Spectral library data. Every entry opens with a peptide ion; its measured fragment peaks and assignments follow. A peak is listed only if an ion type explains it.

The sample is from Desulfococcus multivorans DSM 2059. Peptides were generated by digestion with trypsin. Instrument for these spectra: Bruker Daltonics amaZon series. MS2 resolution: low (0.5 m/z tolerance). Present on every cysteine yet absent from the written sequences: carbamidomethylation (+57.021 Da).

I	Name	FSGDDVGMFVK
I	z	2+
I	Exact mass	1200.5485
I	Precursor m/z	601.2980
592.22	100 [p-H2O(2+)]
967.47	89 [y9]
581.32	61 [y5]
680.40	50 [y6]
522.21	44 [b5]
393.17	19 [y3]
795.44	14 [y7]
1055.46	12 [b10]
407.18	12 [b4]
621.24	12 [b6]
809.23	10 [b8]
1056.48	8 [b10+i]
938.32	8 [b9-H2O]
796.42	7 [y7+i]
484.21	6 [y9(2+)]
504.14	6 [b5-H2O]
Estimated confidence: 99%

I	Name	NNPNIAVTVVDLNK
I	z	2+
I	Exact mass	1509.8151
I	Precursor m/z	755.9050
641.86	100 [y12(2+)]
788.46	99 [y7]
958.62	78 [y9]
1282.70	56 [y12]
887.58	46 [y8]
489.25	45 [y4]
553.29	38 [b5]
723.39	29 [b7]
536.29	28 [b5-NH3]
1022.60	22 [b10]
706.35	21 [b7-NH3]
588.31	20 [y5]
228.97	18 [b2]
923.50	17 [b9]
607.27	13 [b6-NH3]
824.37	13 [b8]
1364.74	12 [b13]
571.30	11 [y5-NH3]
1137.65	11 [b11]
624.21	11 [b6]
770.44	10 [y7-H2O]
698.84	10 [y13(2+)]
807.35	9 [b8-NH3]
687.45	8 [y6]
374.12	8 [y3]
1005.58	7 [b10-NH3]
1250.77	5 [b12]
941.45	5 [y9-NH3]
1006.50	4 [b10-NH3+i]
1071.68	3 [y10]
472.30	3 [y4-NH3]
261.05	3 [y2]
870.46	3 [y8-NH3]
1347.81	3 [b13-NH3]
Estimated confidence: 99%

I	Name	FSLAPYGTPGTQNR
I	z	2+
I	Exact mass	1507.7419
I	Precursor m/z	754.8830
1090.55	100 [y10]
672.32	50 [y6]
419.26	36 [b4]
545.78	31 [y10(2+)]
837.42	27 [b8]
819.41	17 [b8-H2O]
830.48	17 [y8]
581.33	13 [y11(2+)]
391.18	12 [a4]
637.88	8 [y12(2+)]
330.12	7 [b3-H2O]
401.23	6 [b4-H2O]
736.47	5 [b7]
773.42	5 [y7]
348.15	3 [b3]
272.12	3 [y2-NH3]
679.44	3 [b6]
774.35	2 [y7+i]
1073.56	2 [y10-NH3]
536.89	2 [y10-H2O(2+)]
1072.50	2 [y10-H2O]
Estimated confidence: 99%